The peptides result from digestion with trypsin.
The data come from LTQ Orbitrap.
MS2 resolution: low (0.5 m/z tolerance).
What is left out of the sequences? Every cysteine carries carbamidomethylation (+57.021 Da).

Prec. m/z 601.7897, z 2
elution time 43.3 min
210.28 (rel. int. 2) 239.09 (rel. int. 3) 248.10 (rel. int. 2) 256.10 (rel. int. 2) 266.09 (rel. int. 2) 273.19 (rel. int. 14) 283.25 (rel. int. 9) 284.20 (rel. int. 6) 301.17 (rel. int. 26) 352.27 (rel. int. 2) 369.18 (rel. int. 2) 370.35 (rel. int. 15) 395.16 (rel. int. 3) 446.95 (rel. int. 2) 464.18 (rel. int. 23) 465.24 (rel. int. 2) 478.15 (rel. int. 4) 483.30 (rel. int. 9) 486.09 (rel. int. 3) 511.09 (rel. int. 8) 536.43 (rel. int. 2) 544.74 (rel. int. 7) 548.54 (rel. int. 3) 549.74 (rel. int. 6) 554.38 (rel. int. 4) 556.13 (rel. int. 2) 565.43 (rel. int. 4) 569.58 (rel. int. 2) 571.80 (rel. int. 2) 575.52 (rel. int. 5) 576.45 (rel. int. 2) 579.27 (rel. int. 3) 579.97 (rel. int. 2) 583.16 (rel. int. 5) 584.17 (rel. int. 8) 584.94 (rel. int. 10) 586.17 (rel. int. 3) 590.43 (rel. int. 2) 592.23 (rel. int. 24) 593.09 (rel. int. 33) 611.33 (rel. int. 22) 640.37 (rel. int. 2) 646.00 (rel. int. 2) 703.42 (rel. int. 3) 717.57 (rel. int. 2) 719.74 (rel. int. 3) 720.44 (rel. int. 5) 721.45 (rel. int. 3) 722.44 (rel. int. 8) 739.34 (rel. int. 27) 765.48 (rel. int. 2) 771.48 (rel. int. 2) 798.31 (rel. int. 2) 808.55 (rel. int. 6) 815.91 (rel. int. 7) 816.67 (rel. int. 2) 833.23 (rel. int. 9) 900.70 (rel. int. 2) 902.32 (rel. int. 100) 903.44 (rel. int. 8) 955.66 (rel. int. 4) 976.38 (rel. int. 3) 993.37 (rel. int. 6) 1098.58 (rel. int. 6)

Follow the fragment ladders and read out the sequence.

Precursor at m/z 601.7897 and 2+, hence neutral mass 1201.565 Da.

y series, C-terminal residue first, counted from water plus a proton (19.018):
y? 483.30: +464.28 = a gap that this step does not resolve
y? 554.38: +71.08 = A
y? 611.33: +56.95 = G
y? 739.34: +128.01 = K/Q
y? 902.32: +162.98 = Y
Mass difference, last y ion to MH+: 300.25 = a mass that would fit H + Y, or N + W

b series, read from the N-terminus, starting from a proton (1.007):
b2 301.17: +300.16 = a mass that would fit H + Y, or N + W
b3 464.18: +163.01 = Y
b4 592.23: +128.05 = K/Q
b? 720.44: +128.21 = a mass that would fit K/Q, or A + G
b? 833.23: +112.79 = L/I
b? 993.37: +160.14 = C(+57.02)
Delta (MH+ - H2O - last b): 191.19 = a gap that this step does not resolve

Partial sequence: (300.16 Da)Y(K/Q)GALC(191.19 Da). I and L are not distinguished.

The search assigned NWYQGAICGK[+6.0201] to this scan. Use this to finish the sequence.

Gap 300.16 -> NW (300.122)
Gap 191.19 -> GK[+6.0201] (191.137)
Whole peptide: calculated 1201.565 Da, measured 1201.565.

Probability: 99%
What each peak is: 273.19: a_2, 283.25: b_2-H2O, 301.17: b_2, 370.35: y_7++ or y_3, 464.18: b_3, 483.30: y_4, 544.74: y_9++, 554.38: y_5, 592.23: b_4, 593.09: parent-H2O++, 611.33: y_6, 720.44: b_6, 722.44: y_7-NH3, 739.34: y_7, 833.23: b_7, 902.32: y_8, 903.44: y_8 isotope, 976.38: b_8-NH3, 993.37: b_8